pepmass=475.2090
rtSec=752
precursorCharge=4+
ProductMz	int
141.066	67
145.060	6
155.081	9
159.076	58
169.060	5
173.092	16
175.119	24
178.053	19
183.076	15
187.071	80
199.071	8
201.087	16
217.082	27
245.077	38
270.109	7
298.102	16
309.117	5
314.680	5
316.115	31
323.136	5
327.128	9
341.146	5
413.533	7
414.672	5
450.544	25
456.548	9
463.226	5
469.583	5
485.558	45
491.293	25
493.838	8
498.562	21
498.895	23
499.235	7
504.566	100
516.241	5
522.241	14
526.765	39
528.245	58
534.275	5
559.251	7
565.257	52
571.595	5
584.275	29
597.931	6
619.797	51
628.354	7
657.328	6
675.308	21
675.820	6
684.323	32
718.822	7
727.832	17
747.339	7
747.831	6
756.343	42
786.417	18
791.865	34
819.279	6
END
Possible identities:
  ADEAGSEADHEGTHSTKR | 99%
Mods: none
Error: -6.8 ppm
Matched intensity: 73%
Cleavages seen: 12 of 17
Precursor neutral mass: 1896.807 Da
Peak identities: 175.119 is y1, 491.293 is y4, 628.354 is y5, 314.680 is y5^2, 786.417 is y7, 526.765 is y9^2, 584.275 is y10^2, 619.797 is y11^2, 413.533 is y11^3, 684.323 is y12^2, 456.548 is y12^3, 727.832 is y13^2, 485.558 is y13^3, 756.343 is y14^2, 504.566 is y14^3, 791.865 is y15^2, 528.245 is y15^3, 187.071 is b2, 316.115 is b3, 675.308 is y12-H2O^2, 718.822 is y13-H2O^2, 747.339 is y14-H2O^2, 747.831 is y14-NH3^2, 169.060 is b2-H2O, 298.102 is b3-H2O, 159.076 is a2, 145.060 is internal GS, 173.092 is internal EA-CO, 183.076 is internal EA-H2O, 199.071 is internal SE-H2O, 201.087 is internal EA, 217.082 is internal SE, 245.077 is internal DE

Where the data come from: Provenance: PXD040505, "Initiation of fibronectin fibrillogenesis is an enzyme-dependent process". Species sampled: Homo sapiens. Peptides were generated by digestion with trypsin. Fragment ions were generated by HCD.